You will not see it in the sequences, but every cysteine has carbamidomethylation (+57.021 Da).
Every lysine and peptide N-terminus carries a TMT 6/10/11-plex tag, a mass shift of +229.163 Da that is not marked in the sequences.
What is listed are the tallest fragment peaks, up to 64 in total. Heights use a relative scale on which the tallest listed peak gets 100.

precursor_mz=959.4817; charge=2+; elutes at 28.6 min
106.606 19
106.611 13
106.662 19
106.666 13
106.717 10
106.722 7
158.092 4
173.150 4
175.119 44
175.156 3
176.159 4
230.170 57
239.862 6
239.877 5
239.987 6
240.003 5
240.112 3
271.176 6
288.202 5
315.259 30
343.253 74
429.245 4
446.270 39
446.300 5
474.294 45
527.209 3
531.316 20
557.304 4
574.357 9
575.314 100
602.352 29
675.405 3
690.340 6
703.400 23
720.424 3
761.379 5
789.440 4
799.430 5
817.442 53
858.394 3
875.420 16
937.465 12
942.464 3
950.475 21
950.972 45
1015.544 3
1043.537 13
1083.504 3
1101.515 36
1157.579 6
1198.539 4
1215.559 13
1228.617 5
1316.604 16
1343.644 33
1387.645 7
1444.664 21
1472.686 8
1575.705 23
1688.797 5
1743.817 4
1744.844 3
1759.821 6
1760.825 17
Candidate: LMGATNPENADEGTIR (0.99)
Modifications: only the fixed ones; Monoisotopic mass: 1916.9465 Da; Mass error: +1.2 ppm; Matched intensity: 83%; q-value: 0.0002; Precursor neutral mass: 1916.949 Da; Order not shown by the fragments: P7-E8, G13-T14
Assignments: 175.119 y1, 288.202 y2, 446.270 y4, 575.314 y5, 690.340 y6, 761.379 y7, 875.420 y8, 1101.515 y10, 1215.559 y11, 1316.604 y12, 1387.645 y13, 1444.664 y14, 1575.705 y15, 343.253 b1, 474.294 b2, 531.316 b3, 602.352 b4, 703.400 b5, 817.442 b6, 1043.537 b8, 1157.579 b9, 1228.617 b10, 1343.644 b11, 1472.686 b12, 158.092 y1-NH3, 271.176 y2-NH3, 429.245 y4-NH3, 557.304 y5-H2O, 858.394 y8-NH3, 1083.504 y10-H2O, 1198.539 y11-NH3, 799.430 b6-H2O, 315.259 a1, 446.300 a2, 574.357 a4, 675.405 a5, 1015.544 a8, 950.475 precursor-H2O++, 950.972 precursor-NH3++, 527.209 internal PENAD, 230.170 tag ion

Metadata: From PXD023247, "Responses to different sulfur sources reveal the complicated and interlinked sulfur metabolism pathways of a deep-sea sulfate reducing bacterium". Material from Oceanidesulfovibrio marinus was analysed. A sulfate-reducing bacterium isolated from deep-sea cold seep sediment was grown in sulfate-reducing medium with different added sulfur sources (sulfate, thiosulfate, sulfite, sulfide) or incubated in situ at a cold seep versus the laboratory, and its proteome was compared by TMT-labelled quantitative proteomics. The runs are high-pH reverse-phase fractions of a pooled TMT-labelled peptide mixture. Sample details: run type: fraction series; strain: CS1; material: cells. Protein digestion was performed with trypsin. Instrument: Q Exactive Plus (fragmentation by HCD).